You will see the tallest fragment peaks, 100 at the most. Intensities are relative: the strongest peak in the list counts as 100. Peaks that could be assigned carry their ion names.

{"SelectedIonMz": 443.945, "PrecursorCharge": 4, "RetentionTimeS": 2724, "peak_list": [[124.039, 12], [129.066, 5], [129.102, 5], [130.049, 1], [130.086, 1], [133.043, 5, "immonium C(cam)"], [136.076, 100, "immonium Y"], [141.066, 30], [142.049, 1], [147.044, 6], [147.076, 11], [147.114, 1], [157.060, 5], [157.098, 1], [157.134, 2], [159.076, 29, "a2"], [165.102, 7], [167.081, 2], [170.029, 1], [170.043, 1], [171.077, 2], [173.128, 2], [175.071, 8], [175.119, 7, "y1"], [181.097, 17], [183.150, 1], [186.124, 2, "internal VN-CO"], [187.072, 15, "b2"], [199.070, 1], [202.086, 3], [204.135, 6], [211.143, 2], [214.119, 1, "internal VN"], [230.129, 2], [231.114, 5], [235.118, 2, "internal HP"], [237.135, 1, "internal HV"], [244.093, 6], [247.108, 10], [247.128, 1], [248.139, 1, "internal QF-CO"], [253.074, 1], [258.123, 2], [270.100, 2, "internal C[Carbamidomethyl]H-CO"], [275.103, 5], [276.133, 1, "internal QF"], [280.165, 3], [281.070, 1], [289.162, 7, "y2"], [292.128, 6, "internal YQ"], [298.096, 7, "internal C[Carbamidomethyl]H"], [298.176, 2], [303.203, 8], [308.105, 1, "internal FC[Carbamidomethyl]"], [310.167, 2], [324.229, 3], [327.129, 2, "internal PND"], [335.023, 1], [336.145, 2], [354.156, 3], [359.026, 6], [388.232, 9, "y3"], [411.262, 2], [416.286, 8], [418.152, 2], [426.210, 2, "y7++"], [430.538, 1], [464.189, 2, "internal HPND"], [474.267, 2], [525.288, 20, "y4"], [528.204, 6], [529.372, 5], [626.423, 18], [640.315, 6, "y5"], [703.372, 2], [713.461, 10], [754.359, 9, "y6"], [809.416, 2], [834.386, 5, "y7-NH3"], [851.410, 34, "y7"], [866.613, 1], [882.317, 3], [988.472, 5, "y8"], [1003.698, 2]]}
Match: GEYQFC[Carbamidomethyl]HPNDHVNR
Posterior probability: 0.99
Not ruled out: none in contention
Calculated monoisotopic mass: 1771.7485 Da
Intensity explained: 52%
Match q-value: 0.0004
Source protein: Aspartate ammonia-lyase (aspA, P56149)
Residues: 122-135
Organism: Helicobacter pylori

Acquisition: The sample: organism: Helicobacter pylori. The digestion used trypsin.